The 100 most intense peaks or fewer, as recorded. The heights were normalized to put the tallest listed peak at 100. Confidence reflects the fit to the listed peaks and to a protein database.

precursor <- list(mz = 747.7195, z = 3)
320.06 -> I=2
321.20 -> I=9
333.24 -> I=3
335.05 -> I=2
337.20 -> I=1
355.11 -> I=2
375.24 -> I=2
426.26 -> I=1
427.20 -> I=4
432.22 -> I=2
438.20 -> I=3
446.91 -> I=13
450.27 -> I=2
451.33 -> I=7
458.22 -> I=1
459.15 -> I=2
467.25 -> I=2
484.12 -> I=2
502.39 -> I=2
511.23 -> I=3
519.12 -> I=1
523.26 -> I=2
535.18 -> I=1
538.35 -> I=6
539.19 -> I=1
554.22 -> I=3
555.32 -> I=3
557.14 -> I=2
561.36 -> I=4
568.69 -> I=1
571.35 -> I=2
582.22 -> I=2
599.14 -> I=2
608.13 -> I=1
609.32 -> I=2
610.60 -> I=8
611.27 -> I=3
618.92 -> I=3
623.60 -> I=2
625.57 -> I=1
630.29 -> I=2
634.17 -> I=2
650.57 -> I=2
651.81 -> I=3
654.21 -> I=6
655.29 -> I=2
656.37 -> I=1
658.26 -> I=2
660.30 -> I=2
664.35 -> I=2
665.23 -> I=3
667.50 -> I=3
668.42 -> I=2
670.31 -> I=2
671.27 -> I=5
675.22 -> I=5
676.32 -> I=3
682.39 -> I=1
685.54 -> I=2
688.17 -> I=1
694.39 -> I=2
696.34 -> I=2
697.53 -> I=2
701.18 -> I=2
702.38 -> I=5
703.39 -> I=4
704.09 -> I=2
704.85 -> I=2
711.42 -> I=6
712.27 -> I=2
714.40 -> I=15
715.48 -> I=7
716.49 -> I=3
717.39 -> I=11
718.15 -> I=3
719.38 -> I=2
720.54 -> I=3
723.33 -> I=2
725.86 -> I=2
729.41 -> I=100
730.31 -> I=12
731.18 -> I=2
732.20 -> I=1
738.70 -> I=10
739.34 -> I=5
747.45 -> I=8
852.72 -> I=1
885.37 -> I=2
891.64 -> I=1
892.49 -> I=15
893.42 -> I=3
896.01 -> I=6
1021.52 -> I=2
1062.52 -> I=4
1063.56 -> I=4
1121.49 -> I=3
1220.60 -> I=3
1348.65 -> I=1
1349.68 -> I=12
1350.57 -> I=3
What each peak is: 451.33 [y1 +K(tmtpro)], 538.35 [y2 +S], 892.49 [y5 +PEQ], 446.91 [y5 2+], 1021.52 [y6 +E], 739.34 [y10 2+], 1121.49 [b7], 1220.60 [b8 +V], 1349.68 [b9 +E], 660.30 [b3-NH3], 539.19 [y2 isotope], 1350.57 [b9 isotope]
Candidate: (tmtpro)-QDESELDVEPEQSK(tmtpro) (confident)
Modified residues: a TMTpro tag on the N-terminus and a TMTpro tag on K14 | Molecular formula: C82[13C]14H155N19[15N]4O37 | Monoisotopic mass: 2240.1305 Da | Error: +2.7 ppm | Intensity explained: 17% | Source protein: Microtubule-associated protein futsch (futsch, Q9W596) | Protein positions: 1098-1111 | Neutral mass: 2240.137 Da | Stretches of unproven order: Q1-S4, E5-D7, P10-Q12

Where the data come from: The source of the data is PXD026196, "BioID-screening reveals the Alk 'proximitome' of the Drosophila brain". Sampled organism(s): Drosophila melanogaster. Conditions of this sample: material: larval brain; extract: streptavidin pull-down of biotinylated proteins. Protease for the digest: trypsin. MS2 spectra: CID, acquired on Orbitrap Fusion Lumos. Fragments were measured at unit resolution, so match them within 0.5 m/z.